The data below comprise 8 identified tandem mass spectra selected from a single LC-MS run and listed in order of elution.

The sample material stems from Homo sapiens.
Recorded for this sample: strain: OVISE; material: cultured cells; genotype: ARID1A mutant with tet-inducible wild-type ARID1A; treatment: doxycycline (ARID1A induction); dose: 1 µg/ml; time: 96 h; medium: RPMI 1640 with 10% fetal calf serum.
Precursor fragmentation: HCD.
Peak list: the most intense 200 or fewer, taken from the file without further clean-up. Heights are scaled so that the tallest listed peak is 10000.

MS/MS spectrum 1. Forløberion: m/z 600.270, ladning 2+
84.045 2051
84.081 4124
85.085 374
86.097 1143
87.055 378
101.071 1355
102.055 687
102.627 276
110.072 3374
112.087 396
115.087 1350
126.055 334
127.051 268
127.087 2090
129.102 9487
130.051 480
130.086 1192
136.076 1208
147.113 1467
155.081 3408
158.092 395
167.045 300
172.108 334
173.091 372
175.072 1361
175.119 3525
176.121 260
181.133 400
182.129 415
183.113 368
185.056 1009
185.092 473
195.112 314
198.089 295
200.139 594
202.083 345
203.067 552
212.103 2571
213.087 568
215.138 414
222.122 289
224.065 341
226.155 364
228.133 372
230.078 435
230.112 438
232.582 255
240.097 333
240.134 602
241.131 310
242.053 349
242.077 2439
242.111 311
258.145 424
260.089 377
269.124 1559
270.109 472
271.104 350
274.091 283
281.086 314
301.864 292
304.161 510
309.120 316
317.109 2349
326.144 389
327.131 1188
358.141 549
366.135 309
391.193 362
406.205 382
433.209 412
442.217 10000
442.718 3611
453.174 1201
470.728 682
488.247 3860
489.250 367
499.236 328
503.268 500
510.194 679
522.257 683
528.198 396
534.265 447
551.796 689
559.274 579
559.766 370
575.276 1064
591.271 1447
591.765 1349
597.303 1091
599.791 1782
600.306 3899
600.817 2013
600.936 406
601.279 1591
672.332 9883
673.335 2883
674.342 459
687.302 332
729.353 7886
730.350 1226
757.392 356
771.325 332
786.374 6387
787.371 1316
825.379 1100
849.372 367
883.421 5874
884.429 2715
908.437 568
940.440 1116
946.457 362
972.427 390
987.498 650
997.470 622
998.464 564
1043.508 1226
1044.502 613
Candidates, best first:
  DSGGPGGPSPSER 99%
Residues the ladder does not order: D1-S2
Peak annotations:
442.22: y9^2+
672.33: y6
729.35: y7
786.37: y8
883.42: y9
488.25: y4
442.72: y9^2+ isotope
175.12: y1
155.08: int(GP)
673.34: y6 isotope
884.43: y9 isotope
212.10: int(GGP)
242.08: b3-H2O
317.11: b4
127.09: int(GP-CO)
84.05: imm E-H2O
269.12: int(GGPG)
175.07: a2
787.37: y8 isotope
730.35: y7 isotope
453.17: b6-H2O
940.44: y10
575.28: y5
185.06: b2-H2O
102.06: imm E
470.73: y10^2+
510.19: b7-H2O
997.47: y11
998.46: y11 isotope
203.07: b2
304.16: y2
185.09: int(PS)
674.34: y6 2nd isotope
433.21: y9-H2O^2+
112.09: imm R-NH3
158.09: y1-NH3
260.09: b3
489.25: y4 isotope
391.19: y3
202.08: int(SGG)
499.24: y11^2+
176.12: y1 isotope

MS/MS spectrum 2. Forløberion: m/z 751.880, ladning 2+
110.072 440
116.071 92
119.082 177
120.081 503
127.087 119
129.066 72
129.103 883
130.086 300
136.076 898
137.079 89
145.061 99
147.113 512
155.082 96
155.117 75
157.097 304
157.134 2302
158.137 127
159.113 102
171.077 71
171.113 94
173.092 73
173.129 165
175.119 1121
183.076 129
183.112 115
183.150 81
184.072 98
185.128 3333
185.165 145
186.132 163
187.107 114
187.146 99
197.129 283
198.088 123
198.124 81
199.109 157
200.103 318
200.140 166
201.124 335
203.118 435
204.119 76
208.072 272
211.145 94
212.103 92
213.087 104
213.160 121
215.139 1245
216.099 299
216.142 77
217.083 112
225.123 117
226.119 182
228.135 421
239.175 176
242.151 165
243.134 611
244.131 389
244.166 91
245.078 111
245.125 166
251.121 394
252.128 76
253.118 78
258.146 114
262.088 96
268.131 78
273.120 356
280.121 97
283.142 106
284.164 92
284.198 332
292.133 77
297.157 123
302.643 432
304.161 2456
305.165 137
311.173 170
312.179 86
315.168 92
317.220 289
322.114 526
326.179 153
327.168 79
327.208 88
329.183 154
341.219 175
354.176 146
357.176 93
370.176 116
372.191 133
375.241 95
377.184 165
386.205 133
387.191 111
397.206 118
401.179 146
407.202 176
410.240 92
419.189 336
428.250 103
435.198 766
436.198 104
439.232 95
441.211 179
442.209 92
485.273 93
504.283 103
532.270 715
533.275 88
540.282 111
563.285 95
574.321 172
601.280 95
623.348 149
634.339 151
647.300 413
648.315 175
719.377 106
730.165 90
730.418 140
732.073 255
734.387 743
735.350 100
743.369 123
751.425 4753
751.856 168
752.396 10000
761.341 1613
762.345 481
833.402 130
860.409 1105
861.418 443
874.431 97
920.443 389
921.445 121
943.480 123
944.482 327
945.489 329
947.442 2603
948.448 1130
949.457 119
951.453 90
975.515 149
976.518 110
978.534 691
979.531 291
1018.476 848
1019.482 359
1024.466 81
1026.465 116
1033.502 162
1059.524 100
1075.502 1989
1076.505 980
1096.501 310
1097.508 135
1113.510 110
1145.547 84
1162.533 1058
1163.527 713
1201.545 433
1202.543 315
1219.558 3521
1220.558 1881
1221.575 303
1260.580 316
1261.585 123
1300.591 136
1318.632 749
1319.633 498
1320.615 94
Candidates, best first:
  ALVGSGASVNDLDER 99%
Residues the ladder does not order: A1-L2
Peak annotations:
1219.56: y12
185.13: b2
947.44: y8
304.16: y2
157.13: a2
1075.50: y10
1220.56: y12 isotope
761.34: y6
948.45: y8 isotope
175.12: y1
860.41: y7
1162.53: y11
1076.51: y10 isotope
129.10: int(VG-CO)
1018.48: y9
1318.63: y13
532.27: y4
1163.53: y11 isotope
1319.63: y13 isotope
762.35: y6 isotope
861.42: y7 isotope
1201.55: y12-H2O
647.30: y5
244.13: int(VGS)
1019.48: y9 isotope
273.12: int(GSGA)
419.19: y3
284.20: b3
1202.54: y12-H2O isotope
157.10: int(VG)
216.10: int(SGA)
226.12: int(VGS-H2O)
341.22: b4
186.13: b2 isotope
401.18: y3-H2O
185.17: int(LV-CO)
305.17: y2 isotope
372.19: int(ASVN)
158.14: a2 isotope
198.09: int(SGA-H2O)
743.37: p-NH3^2+
213.16: int(LV)
949.46: y8 2nd isotope
258.15: int(ASV)
187.11: int(SV)
217.08: int(DE-CO)
245.08: int(DE)
428.25: b5
159.11: int(SV-CO)
145.06: int(GS)
601.28: y12-H2O^2+
485.27: b6
315.17: int(GASV)
410.24: b5-H2O
533.28: y4 isotope
129.07: int(GA)

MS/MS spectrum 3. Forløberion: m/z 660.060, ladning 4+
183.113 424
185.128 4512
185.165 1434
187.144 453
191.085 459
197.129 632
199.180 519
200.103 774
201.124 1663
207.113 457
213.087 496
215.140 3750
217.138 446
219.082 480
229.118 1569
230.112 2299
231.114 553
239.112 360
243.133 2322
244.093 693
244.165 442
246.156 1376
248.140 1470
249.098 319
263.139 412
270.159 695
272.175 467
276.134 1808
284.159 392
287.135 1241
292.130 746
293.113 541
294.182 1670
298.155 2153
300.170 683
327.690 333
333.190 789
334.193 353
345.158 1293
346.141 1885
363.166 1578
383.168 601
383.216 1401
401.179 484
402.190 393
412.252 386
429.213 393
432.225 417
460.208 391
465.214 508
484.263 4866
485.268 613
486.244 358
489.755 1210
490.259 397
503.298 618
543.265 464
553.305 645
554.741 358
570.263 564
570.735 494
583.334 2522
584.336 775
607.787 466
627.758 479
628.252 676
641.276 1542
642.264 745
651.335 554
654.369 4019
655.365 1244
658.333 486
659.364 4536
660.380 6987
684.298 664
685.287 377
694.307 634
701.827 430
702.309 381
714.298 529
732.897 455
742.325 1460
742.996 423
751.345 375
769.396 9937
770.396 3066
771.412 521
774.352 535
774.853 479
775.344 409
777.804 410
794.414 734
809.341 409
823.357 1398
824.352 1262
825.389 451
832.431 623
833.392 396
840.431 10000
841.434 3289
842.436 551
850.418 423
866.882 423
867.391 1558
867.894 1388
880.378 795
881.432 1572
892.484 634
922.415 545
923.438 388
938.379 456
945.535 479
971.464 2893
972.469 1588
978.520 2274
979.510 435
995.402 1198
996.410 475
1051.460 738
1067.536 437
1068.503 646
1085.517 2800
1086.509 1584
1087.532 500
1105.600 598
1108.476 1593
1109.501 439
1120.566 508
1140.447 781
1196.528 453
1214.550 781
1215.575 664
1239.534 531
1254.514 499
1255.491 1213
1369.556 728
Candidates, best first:
  ALIDPTHEGTAEGMENMADAVTHAR 99%
Residues the ladder does not order: A1-L2, I3-D4, P5-E12, G13-M14, A24-R25
Peak annotations:
840.43: y8
769.40: y7
484.26: y4
185.13: b2
654.37: y6
841.43: y8 isotope
770.40: y7 isotope
971.46: y9
1085.52: y10
583.33: y5
230.11: int(GTA)
201.12: int(VT)
972.47: y9 isotope
229.12: int(ID)
742.33: y21^3+
383.22: y3
246.16: y2
1214.55: y11
584.34: y5 isotope
244.09: int(EN)
1068.50: y10-NH3
485.27: y4 isotope
231.11: int(GTA) isotope
842.44: y8 2nd isotope
213.09: int(DP)
607.79: y11^2+
543.27: y10^2+
1196.53: b23^2+
701.83: y13^2+
183.11: int(VT-H2O)
239.11: int(TH)
486.24: y9^2+
327.69: y6^2+

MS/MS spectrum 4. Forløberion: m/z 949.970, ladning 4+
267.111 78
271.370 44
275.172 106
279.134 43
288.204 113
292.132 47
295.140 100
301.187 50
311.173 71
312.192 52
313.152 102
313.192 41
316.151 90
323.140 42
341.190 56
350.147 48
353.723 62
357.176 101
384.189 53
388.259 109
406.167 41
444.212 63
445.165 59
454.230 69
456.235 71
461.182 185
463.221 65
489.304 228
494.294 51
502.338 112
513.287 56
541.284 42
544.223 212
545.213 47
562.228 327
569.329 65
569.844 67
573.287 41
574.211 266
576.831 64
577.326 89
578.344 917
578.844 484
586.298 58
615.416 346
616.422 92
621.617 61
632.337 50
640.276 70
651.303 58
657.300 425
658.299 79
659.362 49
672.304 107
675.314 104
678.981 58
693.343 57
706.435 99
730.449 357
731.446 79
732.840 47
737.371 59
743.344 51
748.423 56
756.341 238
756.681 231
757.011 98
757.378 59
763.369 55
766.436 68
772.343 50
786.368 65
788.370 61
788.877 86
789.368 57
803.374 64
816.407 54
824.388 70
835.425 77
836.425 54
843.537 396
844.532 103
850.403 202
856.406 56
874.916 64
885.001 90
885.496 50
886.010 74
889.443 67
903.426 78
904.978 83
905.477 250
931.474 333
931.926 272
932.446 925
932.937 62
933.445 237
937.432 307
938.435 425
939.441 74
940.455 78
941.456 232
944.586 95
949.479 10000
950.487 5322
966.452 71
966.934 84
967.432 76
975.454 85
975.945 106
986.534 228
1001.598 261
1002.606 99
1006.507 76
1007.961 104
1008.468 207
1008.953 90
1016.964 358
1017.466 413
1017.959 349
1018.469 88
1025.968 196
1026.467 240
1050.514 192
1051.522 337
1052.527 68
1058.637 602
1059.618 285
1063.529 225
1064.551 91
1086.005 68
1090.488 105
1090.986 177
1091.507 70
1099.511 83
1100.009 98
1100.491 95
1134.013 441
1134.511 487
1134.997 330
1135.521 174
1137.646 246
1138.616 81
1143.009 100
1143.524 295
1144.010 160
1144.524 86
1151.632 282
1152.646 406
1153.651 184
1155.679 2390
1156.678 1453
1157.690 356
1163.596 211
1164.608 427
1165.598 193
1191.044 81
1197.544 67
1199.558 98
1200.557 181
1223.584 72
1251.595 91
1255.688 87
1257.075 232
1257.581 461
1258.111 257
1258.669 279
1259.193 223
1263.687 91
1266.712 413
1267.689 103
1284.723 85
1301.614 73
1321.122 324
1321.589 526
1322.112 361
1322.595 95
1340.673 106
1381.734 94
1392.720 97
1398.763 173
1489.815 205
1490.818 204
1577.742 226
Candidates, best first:
  FC[+57.0215]HEPC[+57.0215]RPLHQLATDSTFSLDQPGGTLDLTLIR with an M+1 precursor 85%
Residues the ladder does not order: F1-C2, P5-L9, H10-L12, A13-D15, T30-L31, I32-R33
Peak annotations:
1155.68: y11
1156.68: y11 isotope
932.45: b24^3+
578.34: y11^2+
1058.64: y10
1134.51: b19-H2O^2+ isotope
578.84: y11^2+ isotope
1257.58: b21^2+ isotope
1134.01: b19-H2O^2+
1266.71: y12-NH3
1017.47: b17-H2O^2+ isotope
843.54: y7
1016.96: b17-H2O^2+
730.45: y6
1157.69: y11 2nd isotope
1017.96: b17-H2O^2+ 2nd isotope
615.42: y5
1321.12: b22^2+
931.93: b15^2+
574.21: b4
1001.60: y9
1137.65: y11-H2O
1026.47: b17^2+ isotope
1257.08: b21^2+
1163.60: y31^3+
1025.97: b17^2+
1090.99: b18-NH3^2+
1398.76: y13
288.20: y2
502.34: y4
1090.49: b18-H2O^2+
313.15: int(PGGT)
357.18: int(LDQ)
1143.01: b19^2+
1002.61: y9 isotope
1100.01: b18^2+ isotope
1199.56: b20^2+
944.59: y8
1381.73: y13-NH3
616.42: y5 isotope
316.15: int(SLD)
1018.47: b17-H2O^2+ 3rd isotope
788.88: b12^2+ isotope
975.45: b16^2+
966.93: b16-NH3^2+
1099.51: b18^2+
1191.04: b20-NH3^2+
731.45: y6 isotope
267.11: int(HE)
967.43: b16-NH3^2+ isotope
966.45: b16-H2O^2+
454.23: int(LDQP)
1197.54: b9
463.22: int(FSLD)
569.33: y11-H2O^2+
444.21: int(SLDQ)
621.62: b15^3+
788.37: b12^2+
445.17: b3

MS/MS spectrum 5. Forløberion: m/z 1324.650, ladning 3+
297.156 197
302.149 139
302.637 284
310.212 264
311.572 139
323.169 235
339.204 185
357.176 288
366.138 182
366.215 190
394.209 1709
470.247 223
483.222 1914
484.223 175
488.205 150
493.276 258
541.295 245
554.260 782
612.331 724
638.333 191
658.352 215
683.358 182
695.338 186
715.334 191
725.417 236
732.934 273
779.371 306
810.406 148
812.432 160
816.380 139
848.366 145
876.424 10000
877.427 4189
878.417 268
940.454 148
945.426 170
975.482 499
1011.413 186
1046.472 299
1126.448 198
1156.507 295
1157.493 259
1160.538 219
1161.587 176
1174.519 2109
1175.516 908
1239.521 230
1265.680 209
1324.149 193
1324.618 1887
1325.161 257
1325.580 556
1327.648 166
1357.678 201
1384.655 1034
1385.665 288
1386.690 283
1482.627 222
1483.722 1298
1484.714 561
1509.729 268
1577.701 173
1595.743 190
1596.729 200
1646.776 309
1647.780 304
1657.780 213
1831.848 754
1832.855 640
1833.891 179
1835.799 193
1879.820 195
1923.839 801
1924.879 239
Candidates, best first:
  KEEEQATETQPIVYGQPQLMLTAGPSVAVPPQAPFGY 90%
Residues the ladder does not order: K1-A6, P11-I12, G15-Q16, P17-A23, G24-A28, P31-Q32, P34-Y37
Peak annotations:
876.42: y8
877.43: y8 isotope
1174.52: b10
483.22: y4
394.21: int(PPQA)
1483.72: b13
1384.66: b12
1175.52: b10 isotope
554.26: y5
1831.85: b16
1832.86: b16 isotope
1484.71: b13 isotope
975.48: y9
1646.78: b14
779.37: y7
1647.78: b14 isotope
1046.47: b9
1156.51: b10-H2O
1385.67: b12 isotope
1386.69: y14
310.21: int(PIV)
1157.49: b10-NH3
323.17: int(PPQ)
658.35: int(PIVYGQ)
297.16: int(PQA)
715.33: b6
339.20: int(QPI)
484.22: y4 isotope
945.43: b8
302.15: int(PFG)
816.38: b7

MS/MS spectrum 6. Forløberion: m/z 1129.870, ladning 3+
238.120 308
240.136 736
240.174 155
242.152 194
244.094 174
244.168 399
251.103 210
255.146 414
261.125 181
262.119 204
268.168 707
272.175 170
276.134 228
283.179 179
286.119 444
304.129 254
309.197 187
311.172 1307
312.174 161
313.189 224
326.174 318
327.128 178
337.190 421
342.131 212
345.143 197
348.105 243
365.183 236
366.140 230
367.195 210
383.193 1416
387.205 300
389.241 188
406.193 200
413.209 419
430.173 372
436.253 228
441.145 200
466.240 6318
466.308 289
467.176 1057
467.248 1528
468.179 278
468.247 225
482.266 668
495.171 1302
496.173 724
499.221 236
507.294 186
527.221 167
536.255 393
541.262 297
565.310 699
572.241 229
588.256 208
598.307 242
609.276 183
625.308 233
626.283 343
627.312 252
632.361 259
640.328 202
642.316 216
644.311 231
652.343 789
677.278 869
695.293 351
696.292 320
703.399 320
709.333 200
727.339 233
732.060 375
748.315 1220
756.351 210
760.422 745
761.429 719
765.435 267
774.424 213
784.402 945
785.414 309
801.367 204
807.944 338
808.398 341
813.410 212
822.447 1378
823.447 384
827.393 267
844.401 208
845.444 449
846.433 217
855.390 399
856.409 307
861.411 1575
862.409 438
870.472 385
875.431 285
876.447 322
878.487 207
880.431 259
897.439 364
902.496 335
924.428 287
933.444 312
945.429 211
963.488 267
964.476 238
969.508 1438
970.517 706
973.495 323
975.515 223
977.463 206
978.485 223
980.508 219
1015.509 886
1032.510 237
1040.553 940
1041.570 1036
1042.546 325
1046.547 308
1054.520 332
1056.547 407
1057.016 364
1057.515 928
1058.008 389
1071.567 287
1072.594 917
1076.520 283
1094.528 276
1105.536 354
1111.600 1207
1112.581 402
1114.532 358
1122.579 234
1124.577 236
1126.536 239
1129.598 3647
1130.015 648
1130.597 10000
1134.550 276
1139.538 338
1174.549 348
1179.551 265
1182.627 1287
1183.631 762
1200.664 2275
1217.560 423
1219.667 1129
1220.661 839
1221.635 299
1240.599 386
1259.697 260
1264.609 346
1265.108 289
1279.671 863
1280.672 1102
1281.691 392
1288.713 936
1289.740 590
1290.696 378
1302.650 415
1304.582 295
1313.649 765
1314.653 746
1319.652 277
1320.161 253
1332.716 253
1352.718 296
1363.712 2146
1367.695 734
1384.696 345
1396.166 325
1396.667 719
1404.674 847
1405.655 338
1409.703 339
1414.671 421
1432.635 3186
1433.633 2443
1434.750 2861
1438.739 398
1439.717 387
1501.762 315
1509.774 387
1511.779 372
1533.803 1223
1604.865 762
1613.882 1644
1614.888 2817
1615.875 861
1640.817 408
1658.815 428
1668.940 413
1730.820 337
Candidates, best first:
  DYTRPDLPSGDSQPSLDQTMAAAFGLSVPNVH with an M+1 precursor 85%
Residues the ladder does not order: D1-R4, P5-L7, P8-D11, P14-M20, P29-N30, V31-H32
Peak annotations:
466.24: y4
1432.64: b13
1433.63: b13 isotope
861.41: b7
467.25: y4 isotope
969.51: y9
822.45: y8
311.17: int(VPN)
1182.63: y12
1111.60: y11
1040.55: y10
652.34: y6
1183.63: y12 isotope
970.52: y9 isotope
565.31: y5
862.41: b7 isotope
1217.56: b11
255.15: y2
536.26: b4
823.45: y8 isotope
326.17: int(PDL)
856.41: b16-H2O^2+
541.26: int(PSLDQ)
1304.58: b12
1076.52: y21-H2O^2+
1134.55: y22-NH3^2+
765.44: y7
276.13: int(AFG)
468.25: y4 2nd isotope
251.10: a2
756.35: b14-H2O^2+
345.14: int(DQT)
609.28: b11^2+
327.13: int(DQT-H2O)
312.17: int(VPN) isotope

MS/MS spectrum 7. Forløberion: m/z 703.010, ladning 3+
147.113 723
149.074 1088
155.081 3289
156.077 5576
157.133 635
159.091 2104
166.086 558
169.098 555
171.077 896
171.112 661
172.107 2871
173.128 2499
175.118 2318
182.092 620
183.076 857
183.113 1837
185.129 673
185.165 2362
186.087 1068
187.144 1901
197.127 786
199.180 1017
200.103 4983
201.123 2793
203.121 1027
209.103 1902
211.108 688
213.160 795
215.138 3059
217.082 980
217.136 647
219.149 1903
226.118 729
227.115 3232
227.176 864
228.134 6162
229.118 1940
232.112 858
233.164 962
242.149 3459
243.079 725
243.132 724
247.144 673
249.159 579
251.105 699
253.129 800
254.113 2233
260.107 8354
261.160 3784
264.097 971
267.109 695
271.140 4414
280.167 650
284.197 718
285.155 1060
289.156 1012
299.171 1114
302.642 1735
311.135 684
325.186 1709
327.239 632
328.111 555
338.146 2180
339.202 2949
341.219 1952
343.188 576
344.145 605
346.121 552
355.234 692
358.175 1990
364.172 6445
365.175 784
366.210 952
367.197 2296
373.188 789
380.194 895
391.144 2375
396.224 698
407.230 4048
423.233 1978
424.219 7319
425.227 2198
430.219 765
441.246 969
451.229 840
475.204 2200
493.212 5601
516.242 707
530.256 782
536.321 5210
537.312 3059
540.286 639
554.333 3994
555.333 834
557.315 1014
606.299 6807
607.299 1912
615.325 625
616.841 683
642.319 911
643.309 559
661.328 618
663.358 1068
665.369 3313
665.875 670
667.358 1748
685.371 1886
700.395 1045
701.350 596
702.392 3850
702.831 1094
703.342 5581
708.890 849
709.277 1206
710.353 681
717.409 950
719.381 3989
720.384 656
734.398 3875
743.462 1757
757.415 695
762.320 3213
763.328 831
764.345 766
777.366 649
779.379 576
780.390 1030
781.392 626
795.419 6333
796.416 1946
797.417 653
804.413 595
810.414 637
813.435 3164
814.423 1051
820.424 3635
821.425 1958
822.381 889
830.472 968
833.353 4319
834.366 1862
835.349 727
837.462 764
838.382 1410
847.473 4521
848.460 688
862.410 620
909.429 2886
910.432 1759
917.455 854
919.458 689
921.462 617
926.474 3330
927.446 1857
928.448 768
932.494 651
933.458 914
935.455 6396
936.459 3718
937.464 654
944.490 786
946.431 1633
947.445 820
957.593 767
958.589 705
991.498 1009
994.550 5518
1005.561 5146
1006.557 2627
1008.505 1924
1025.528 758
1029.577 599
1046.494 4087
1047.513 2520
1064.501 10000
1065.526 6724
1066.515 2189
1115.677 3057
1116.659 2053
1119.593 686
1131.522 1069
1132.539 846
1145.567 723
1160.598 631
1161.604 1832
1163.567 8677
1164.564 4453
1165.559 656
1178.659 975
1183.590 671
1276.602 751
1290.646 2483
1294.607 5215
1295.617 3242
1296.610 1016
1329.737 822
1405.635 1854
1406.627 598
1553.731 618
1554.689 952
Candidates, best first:
  QAALGIMQMVEDTLIEHAH 99%
Residues the ladder does not order: Q1-A2
Peak annotations:
1064.50: y9
1163.57: y10
260.11: int(MQ)
424.22: b5-NH3
606.30: y5
364.17: y3
935.46: y8
795.42: b8-H2O
493.21: y4
156.08: y1
1294.61: y11
536.32: b6-H2O
200.10: b2
1164.56: y10 isotope
271.14: b3
1046.49: y9-H2O
554.33: b6
719.38: y6
936.46: y8 isotope
820.42: y7
242.15: int(ALG)
1295.62: y11 isotope
227.12: y2
813.44: b8
215.14: int(TL)
172.11: a2
201.12: int(VE-CO)
391.14: int(MQM)
367.20: b4-NH3
254.11: b3-NH3
475.20: y4-H2O
425.23: b5-NH3 isotope
338.15: int(EHA)
423.23: b5-H2O
821.43: y7 isotope
796.42: b8-H2O isotope
229.12: int(VE)
607.30: y5 isotope
209.10: y2-H2O
187.14: int(TL-CO)
685.37: b7
927.45: b9-NH3
1405.64: y12-NH3
667.36: b7-H2O
199.18: int(LI-CO)
1296.61: y11 2nd isotope
217.08: int(DT)
441.25: b5
366.21: b4-H2O
380.19: int(IEH)
227.18: int(LI)
232.11: int(MQ-CO)
183.08: b2-NH3
917.46: y8-H2O
451.23: int(IEHA)
555.33: b6 isotope
253.13: b3-H2O
373.19: int(IMQ)
197.13: int(TL-H2O)
365.18: y3 isotope
928.45: b9-NH3 isotope
1025.53: b10-H2O
1276.60: y11-H2O
243.13: int(IE)
1145.57: y10-H2O
284.20: int(LGI)
267.11: int(EH)
355.23: int(ALGI)
211.11: int(VE-H2O)
185.13: int(AL)
171.11: int(LG)
720.38: y6 isotope
1165.56: y10 2nd isotope
937.46: y8 2nd isotope
797.42: b8-H2O 2nd isotope
777.37: y13^2+
157.13: int(AL-CO)
862.41: y15^2+
182.09: b2-H2O
344.15: int(VED)
1406.63: y12-NH3 isotope

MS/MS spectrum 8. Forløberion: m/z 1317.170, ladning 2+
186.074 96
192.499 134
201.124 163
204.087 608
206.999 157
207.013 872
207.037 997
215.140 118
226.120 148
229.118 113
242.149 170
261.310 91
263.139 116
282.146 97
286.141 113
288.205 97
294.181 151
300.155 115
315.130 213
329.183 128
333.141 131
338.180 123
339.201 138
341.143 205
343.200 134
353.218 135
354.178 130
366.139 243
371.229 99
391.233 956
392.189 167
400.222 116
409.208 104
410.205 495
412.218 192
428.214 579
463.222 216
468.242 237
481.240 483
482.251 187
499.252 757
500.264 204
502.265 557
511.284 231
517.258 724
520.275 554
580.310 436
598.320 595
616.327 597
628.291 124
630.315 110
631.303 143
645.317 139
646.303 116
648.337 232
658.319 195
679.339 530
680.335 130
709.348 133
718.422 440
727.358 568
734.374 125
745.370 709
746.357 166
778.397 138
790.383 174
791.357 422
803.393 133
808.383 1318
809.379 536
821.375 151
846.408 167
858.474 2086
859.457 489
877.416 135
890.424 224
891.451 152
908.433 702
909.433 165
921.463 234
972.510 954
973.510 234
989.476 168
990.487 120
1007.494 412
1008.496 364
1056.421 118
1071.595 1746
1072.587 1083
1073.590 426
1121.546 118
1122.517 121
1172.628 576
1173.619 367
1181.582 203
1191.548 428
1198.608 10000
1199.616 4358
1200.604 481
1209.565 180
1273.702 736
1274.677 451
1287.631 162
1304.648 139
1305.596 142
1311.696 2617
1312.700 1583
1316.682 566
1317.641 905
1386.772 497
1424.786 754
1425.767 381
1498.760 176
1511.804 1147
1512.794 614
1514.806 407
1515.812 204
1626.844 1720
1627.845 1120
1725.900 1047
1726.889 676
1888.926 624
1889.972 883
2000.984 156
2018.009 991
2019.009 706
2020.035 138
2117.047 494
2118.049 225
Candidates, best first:
  SSASLAVEYVDSLLPENPLQEPFK 99%
Residues the ladder does not order: S1-S4, L5-A6, P15-E16, P18-L19, F23-K24
Peak annotations:
1198.61: y10
1199.62: y10 isotope
1311.70: y11
858.47: y7
1626.84: y14
1312.70: y11 isotope
1511.80: y13
1627.85: y14 isotope
1725.90: y15
2018.01: y17
391.23: y3
972.51: y8
499.25: b6-H2O
1424.79: y12
517.26: b6
745.37: b8
2019.01: y17 isotope
908.43: b9
1726.89: y15 isotope
1888.93: y16
616.33: b7
598.32: b7-H2O
428.21: b5-H2O
727.36: b8-H2O
502.27: y4-H2O
520.28: y4
679.34: int(PENPLQ)
2117.05: y18
1191.55: b12-H2O
1007.49: b10
1008.50: b10 isotope
468.24: int(PLQE)
973.51: y8 isotope
648.34: y5
2118.05: y18 isotope
890.42: b9-H2O
315.13: b4-H2O
341.14: int(PEN)
1181.58: y10-NH3
1209.57: b12
242.15: int(LQ)
989.48: b10-H2O
909.43: b9 isotope
201.12: int(SL)
2000.98: y17-NH3
294.18: y2
631.30: y5-NH3
1304.65: b13-H2O
339.20: int(PLQ)
343.20: int(ASLA)
333.14: b4
1122.52: b11
990.49: b10-H2O isotope
263.14: int(YV)
300.16: int(AVE)
229.12: int(VE)
630.32: y5-H2O
371.23: int(SLAV)
282.15: int(AVE-H2O)